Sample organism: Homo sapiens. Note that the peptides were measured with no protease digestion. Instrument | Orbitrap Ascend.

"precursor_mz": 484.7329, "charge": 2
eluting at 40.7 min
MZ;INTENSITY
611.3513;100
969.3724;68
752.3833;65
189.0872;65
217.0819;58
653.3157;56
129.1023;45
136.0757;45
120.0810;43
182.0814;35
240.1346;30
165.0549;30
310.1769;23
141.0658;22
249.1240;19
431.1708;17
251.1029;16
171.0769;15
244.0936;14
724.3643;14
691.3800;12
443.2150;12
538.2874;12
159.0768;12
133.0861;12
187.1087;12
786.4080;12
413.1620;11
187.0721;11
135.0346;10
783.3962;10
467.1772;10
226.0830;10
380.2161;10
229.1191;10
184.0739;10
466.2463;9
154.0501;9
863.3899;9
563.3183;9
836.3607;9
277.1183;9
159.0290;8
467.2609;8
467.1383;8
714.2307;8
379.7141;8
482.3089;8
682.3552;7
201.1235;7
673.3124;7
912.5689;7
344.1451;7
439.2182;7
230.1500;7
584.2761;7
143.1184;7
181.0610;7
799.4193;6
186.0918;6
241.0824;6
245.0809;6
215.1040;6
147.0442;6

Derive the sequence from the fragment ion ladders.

Charge 2+ and m/z 484.7329 put the neutral mass of the precursor at 967.451 Da.

y ladder as read from the C-terminus, with water plus a proton (19.018) as the base:
y1 182.0814: +163.0636 = Y
y2 310.1769: +128.0955 = K
y3 439.2182: +129.0413 = E
y4 538.2874: +99.0692 = V
y5 653.3157: +115.0283 = D
y6 752.3833: +99.0676 = V
What remains between the final y ion and the whole peptide (MH+)? 216.08 = possibly C + L/I, or D + T, or E + S (order not shown)

From these steps alone: {216.08}VDVEKY.

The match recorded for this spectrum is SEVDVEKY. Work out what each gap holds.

The gap of 216.08 is SE, calculated 216.075.
Its calculated mass is 967.450 Da, and the precursor gives 967.451.

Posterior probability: 0.99
Identified fragments:
- 136.0757: imm Y
- 182.0814: y1
- 189.0872: a2
- 217.0819: b2
- 310.1769: y2
- 344.1451: int EVD
- 439.2182: y3
- 443.2150: int EVDV
- 538.2874: y4
- 653.3157: y5
- 752.3833: y6